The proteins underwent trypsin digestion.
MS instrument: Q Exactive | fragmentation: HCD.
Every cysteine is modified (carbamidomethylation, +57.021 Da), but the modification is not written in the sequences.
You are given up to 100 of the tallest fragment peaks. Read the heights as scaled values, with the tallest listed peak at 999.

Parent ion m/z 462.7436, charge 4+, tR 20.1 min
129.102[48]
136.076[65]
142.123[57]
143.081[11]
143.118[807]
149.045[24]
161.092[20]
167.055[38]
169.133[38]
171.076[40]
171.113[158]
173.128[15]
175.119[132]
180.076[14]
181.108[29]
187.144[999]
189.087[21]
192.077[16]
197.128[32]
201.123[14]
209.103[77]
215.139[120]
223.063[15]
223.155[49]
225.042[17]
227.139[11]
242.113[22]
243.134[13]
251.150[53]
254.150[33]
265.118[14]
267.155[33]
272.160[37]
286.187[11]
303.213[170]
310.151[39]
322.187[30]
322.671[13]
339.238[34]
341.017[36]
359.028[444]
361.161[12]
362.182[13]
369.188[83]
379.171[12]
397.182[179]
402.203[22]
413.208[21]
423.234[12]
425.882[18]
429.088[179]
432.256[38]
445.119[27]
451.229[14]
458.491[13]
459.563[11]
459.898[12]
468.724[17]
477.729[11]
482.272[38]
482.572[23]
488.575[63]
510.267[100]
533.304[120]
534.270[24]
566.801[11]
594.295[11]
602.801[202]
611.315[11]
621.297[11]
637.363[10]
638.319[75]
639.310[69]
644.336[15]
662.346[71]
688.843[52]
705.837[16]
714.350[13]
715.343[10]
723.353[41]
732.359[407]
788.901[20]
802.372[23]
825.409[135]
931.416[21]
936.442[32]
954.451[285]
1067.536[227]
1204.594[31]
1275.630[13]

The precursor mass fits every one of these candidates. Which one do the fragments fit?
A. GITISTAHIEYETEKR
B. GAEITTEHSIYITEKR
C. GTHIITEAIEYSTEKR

GITISTAHIEYETEKR, candidate A. b and y ions that find a matching peak: 25 for A, 5 for B and 5 for C.

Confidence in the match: firm
Matched peaks:
m/z 187.144: IT-CO internal
m/z 143.118: a(2)
m/z 732.359: y(12)^2
m/z 954.451: y(7)
m/z 1067.536: y(8)
m/z 602.801: y(9)^2
m/z 397.182: STAH internal
m/z 303.213: y(2)
m/z 171.113: b(2)
m/z 825.409: y(6)
m/z 175.119: y(1)
m/z 533.304: y(4)
m/z 215.139: IT internal
m/z 209.103: AH internal
m/z 638.319: y(10)^2
m/z 662.346: y(5)
m/z 136.076: immonium Y
m/z 488.575: y(12)^3
m/z 251.150: HI internal
m/z 688.843: y(11)^2
m/z 223.155: HI-CO internal
m/z 723.353: y(12)-H2O^2
m/z 171.076: ST-H2O internal
m/z 310.151: TAH internal
m/z 432.256: y(3)
m/z 272.160: b(3)
m/z 254.150: b(3)-H2O
m/z 267.155: y(4)^2
m/z 936.442: y(7)-H2O
m/z 197.128: IT-H2O internal
m/z 1204.594: y(9)
m/z 322.187: AHI internal
m/z 181.108: AH-CO internal
m/z 534.270: y(8)^2
m/z 402.203: y(9)^3
m/z 189.087: ST internal
m/z 413.208: y(6)^2
m/z 161.092: ST-CO internal
m/z 788.901: y(13)^2
m/z 425.882: y(10)^3
m/z 468.724: y(7)-H2O^2
m/z 173.128: IS-CO internal
m/z 644.336: y(5)-H2O
m/z 201.123: IS internal
m/z 451.229: AHIE internal
m/z 243.134: IE internal
m/z 322.671: y(5)-H2O^2
m/z 1275.630: y(10)
m/z 459.898: y(11)^3 M+1
m/z 423.234: TAHI internal
m/z 286.187: y(2)-NH3
m/z 477.729: y(7)^2
m/z 459.563: y(11)^3